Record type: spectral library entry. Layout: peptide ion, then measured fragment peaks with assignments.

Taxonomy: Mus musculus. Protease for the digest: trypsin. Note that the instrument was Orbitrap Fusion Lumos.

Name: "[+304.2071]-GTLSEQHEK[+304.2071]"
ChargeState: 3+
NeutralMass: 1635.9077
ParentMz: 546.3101
mz: [110.068, 110.071, 158.092, 175.118, 181.587, 198.134, 217.081, 221.103, 230.169, 232.176, 249.097, 255.144, 267.108, 272.171, 305.214, 315.258, 323.198, 323.224, 359.213, 362.235, 378.139, 388.287, 390.302, 418.297, 434.255, 435.288, 451.319, 463.283, 488.286, 518.361, 519.293, 537.819, 548.371, 562.351, 563.298, 576.366, 580.361, 634.352, 645.386, 663.398, 681.775, 717.421, 741.398, 757.379, 764.445, 774.430, 792.439, 809.465, 814.399, 892.505, 904.501, 914.498, 917.506, 918.506, 920.501, 931.528, 932.525, 934.530, 974.970, 1120.945, 1308.655, 1328.679, 1382.734, 1537.858]
RelativeIntensity: [64, 999, 76, 295, 116, 65, 59, 167, 584, 105, 166, 65, 83, 518, 387, 67, 68, 120, 149, 148, 62, 129, 199, 390, 157, 73, 901, 336, 100, 145, 85, 115, 109, 142, 337, 383, 688, 91, 151, 366, 61, 234, 109, 118, 150, 96, 427, 168, 127, 104, 74, 65, 69, 280, 316, 79, 276, 763, 68, 59, 59, 90, 347, 227]
assignment: [null, "immonium H", null, null, null, null, "int SE", null, null, null, "int HE-H2O", null, "int HE", null, "cleaved tag", null, null, null, "y3++", "b1+", null, null, null, null, null, "a2+", "y1+", "b2+", null, null, null, null, "a3+", "y2-H2O+", null, "b3+", "y2+", null, "b4-H2O+", "b4+", null, "y3+", null, null, "a5+", "b5-H2O+", "b5+", null, null, "a6+", null, null, null, null, "b6+", null, null, null, null, null, null, null, null, null]
Confidence: confident

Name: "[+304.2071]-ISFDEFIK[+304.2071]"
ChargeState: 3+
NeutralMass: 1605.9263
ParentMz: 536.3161
mz: [120.080, 136.075, 149.044, 167.055, 183.149, 185.055, 205.097, 207.112, 228.134, 230.170, 231.112, 232.176, 233.164, 235.107, 245.076, 249.123, 263.102, 282.705, 299.061, 305.214, 323.179, 326.116, 344.976, 350.134, 359.028, 388.288, 390.303, 392.145, 394.254, 415.036, 418.298, 420.241, 436.254, 437.257, 450.317, 451.319, 461.303, 475.319, 487.319, 505.330, 508.332, 548.299, 563.400, 564.403, 616.377, 624.403, 633.387, 634.388, 652.398, 661.383, 669.425, 711.471, 731.403, 766.423, 767.424, 774.468, 844.487, 868.472, 878.456, 895.465, 896.467, 997.529, 1015.540, 1043.535]
RelativeIntensity: [618, 84, 11, 12, 12, 17, 11, 23, 11, 78, 12, 17, 54, 17, 72, 16, 36, 18, 92, 93, 17, 11, 12, 35, 14, 32, 74, 12, 12, 30, 274, 17, 18, 49, 45, 999, 15, 11, 57, 236, 13, 26, 18, 421, 11, 42, 11, 44, 111, 40, 11, 74, 15, 22, 539, 26, 10, 130, 14, 22, 672, 16, 79, 117]
assignment: ["immonium F", null, null, null, null, null, null, "int SF-CO", null, null, null, null, null, "int SF", "int DE", null, "int FD", "y2++", null, "cleaved tag", null, null, null, "int SFD", null, null, "a1+", "int FDE", null, null, "b1+", null, null, null, null, "y1+", null, null, "b2-H2O+", "b2+", null, null, null, "y2+", null, "a3+", null, "b3-H2O+", "b3+", null, null, "y3+", null, null, "b4+", null, null, "a5+", "b5-H2O+", null, "b5+", null, "a6+", "b6+"]
Confidence: confident

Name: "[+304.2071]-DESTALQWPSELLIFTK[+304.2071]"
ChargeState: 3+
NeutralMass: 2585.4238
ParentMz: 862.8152
mz: [110.071, 120.080, 136.075, 157.097, 159.091, 167.081, 185.092, 199.180, 217.081, 227.102, 227.175, 230.170, 242.149, 243.133, 284.139, 296.124, 305.214, 314.134, 330.165, 353.160, 388.287, 399.223, 409.207, 418.298, 420.241, 427.218, 451.319, 482.203, 500.213, 512.307, 522.292, 538.351, 540.302, 548.373, 549.283, 552.366, 564.402, 619.372, 636.315, 677.486, 681.424, 699.434, 701.341, 719.351, 737.362, 764.372, 780.404, 790.388, 808.399, 812.518, 893.487, 921.482, 925.601, 938.508, 1016.664, 1021.544, 1031.531, 1038.685, 1049.540, 1191.626, 1207.622, 1235.618, 1311.741, 1351.809]
RelativeIntensity: [22, 87, 41, 30, 375, 73, 70, 28, 24, 22, 23, 112, 45, 32, 33, 193, 100, 240, 45, 24, 60, 61, 24, 28, 109, 195, 463, 36, 33, 63, 29, 36, 82, 35, 71, 339, 52, 27, 72, 25, 35, 510, 67, 148, 210, 31, 54, 199, 712, 265, 51, 579, 90, 135, 51, 114, 25, 30, 999, 64, 94, 363, 25, 48]
assignment: [null, "immonium F", null, "int PS-CO", "immonium W", "int PS-H2O", "int PS", "int LL-CO", "int ES", null, "int LL", null, "int LQ", "int EL", "int WP", "int PSE-H2O", "cleaved tag", "int PSE", "int SEL", null, null, null, null, null, "b1+", "int PSEL", "y1+", null, "int WPSE", null, null, null, "int PSELL", null, "b2+", "y2+", null, "y8-NH3++", "b3+", null, "y3-H2O+", "y3+", null, "b4-H2O+", "b4+", null, "a5+", "b5-H2O+", "b5+", "y4+", "a6+", "b6+", "y5+", null, null, "a7+", "b7-H2O+", "y6+", "b7+", null, "a8+", "b8+", null, "y9+"]
Confidence: confident

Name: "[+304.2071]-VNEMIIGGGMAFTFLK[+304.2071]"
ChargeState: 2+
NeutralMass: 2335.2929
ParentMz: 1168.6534
mz: [110.071, 120.080, 136.075, 138.055, 167.081, 169.097, 173.149, 175.118, 183.148, 197.128, 204.086, 211.143, 212.102, 213.086, 216.097, 226.118, 228.133, 229.117, 230.170, 232.176, 239.078, 240.097, 243.134, 244.092, 248.193, 262.150, 280.164, 298.150, 304.229, 305.214, 323.224, 325.186, 343.159, 357.122, 375.132, 376.287, 388.286, 404.282, 418.297, 420.241, 451.319, 452.250, 518.324, 547.339, 548.372, 564.402, 566.336, 614.417, 619.372, 646.409, 647.367, 711.472, 750.412, 778.407, 812.518, 840.588, 863.494, 890.502, 891.490, 959.588, 1004.573, 1030.625, 1175.634, 1306.676]
RelativeIntensity: [120, 287, 118, 165, 63, 50, 65, 128, 88, 71, 54, 64, 92, 50, 61, 48, 63, 49, 449, 86, 51, 47, 52, 143, 47, 66, 54, 49, 54, 730, 170, 58, 62, 48, 149, 466, 103, 751, 130, 94, 633, 84, 263, 68, 120, 158, 57, 57, 261, 74, 821, 174, 250, 999, 102, 56, 128, 48, 541, 58, 191, 52, 89, 67]
assignment: [null, "immonium F", null, null, null, null, null, null, null, null, null, null, null, null, "int NE-CO", null, "int IGG", null, null, null, null, null, null, "int NE", null, null, null, null, null, "cleaved tag", null, null, null, "int NEM-H2O", "int NEM", "a1+", null, "b1+", null, null, "y1+", null, "b2+", null, null, "y2+", null, null, "a3+", null, "b3+", "y3+", "a4+", "b4+", "y4+", null, "a5+", null, "b5+", "y5+", "b6+", "y6+", "b9+", "b10+"]
Confidence: confident